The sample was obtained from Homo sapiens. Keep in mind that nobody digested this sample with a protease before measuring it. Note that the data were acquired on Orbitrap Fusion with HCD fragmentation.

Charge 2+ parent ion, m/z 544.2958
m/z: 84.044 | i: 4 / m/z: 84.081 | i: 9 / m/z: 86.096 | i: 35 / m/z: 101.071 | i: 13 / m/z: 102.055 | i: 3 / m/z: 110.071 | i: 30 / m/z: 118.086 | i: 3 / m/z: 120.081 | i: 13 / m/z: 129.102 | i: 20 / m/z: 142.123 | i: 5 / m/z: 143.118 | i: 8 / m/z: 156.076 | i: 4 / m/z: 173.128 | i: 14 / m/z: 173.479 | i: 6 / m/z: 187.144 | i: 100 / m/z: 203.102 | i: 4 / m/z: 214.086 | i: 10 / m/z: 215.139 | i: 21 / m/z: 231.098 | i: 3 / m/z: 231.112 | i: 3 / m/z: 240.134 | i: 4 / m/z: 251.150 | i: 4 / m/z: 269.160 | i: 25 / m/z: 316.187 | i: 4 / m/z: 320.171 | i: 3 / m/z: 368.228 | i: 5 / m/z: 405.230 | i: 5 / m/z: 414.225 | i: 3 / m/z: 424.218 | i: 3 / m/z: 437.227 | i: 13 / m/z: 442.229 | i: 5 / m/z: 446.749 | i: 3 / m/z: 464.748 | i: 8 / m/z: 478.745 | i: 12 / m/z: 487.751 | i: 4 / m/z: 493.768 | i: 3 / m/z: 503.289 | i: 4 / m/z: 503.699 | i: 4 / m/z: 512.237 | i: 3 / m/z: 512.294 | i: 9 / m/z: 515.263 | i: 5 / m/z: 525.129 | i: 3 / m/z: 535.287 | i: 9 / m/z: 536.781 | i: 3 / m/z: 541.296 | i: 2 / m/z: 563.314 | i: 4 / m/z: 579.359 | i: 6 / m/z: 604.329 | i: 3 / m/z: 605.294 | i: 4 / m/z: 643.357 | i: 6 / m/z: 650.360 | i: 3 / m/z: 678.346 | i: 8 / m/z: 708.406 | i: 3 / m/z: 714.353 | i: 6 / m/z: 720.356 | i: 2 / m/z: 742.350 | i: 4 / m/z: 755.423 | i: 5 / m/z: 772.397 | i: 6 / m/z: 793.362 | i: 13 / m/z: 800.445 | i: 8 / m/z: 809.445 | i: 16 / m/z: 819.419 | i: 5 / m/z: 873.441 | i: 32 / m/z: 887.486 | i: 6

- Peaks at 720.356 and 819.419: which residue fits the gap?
  The difference is 99.063, which corresponds to valine (V), residue mass 99.068.

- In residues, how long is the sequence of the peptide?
  It has 9 residues.

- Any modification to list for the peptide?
  Yes, namely oxidation on M6.

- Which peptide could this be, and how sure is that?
  TLTEKM(ox)VHI (firm)

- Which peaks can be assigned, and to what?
  84.044: imm E-H2O, 84.081: imm K-NH3, 86.096: imm L/I, 102.055: imm E, 110.071: imm H, 187.144: a2, 203.102: TE-CO internal, 215.139: b2, 231.098: TE internal, 251.150: y2-H2O, 269.160: y2, 316.187: b3, 368.228: y3, 405.230: y7-CH4SO++, 437.227: y7++, 478.745: b8++, 493.768: y8++, 512.294: precursor-CH4SO++, 515.263: y4, 535.287: precursor-H2O++, 579.359: y5-CH4SO, 643.357: y5, 708.406: y6-CH4SO, 720.356: b6, 755.423: b7-CH4SO, 772.397: y6, 809.445: y7-CH4SO, 819.419: b7, 873.441: y7

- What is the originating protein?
  E3 ubiquitin-protein ligase RFWD3 (RFWD3, Q6PCD5), residues 762 to 770.

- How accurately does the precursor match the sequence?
  Against the calculated m/z of 544.2944, the error is +2.5 ppm.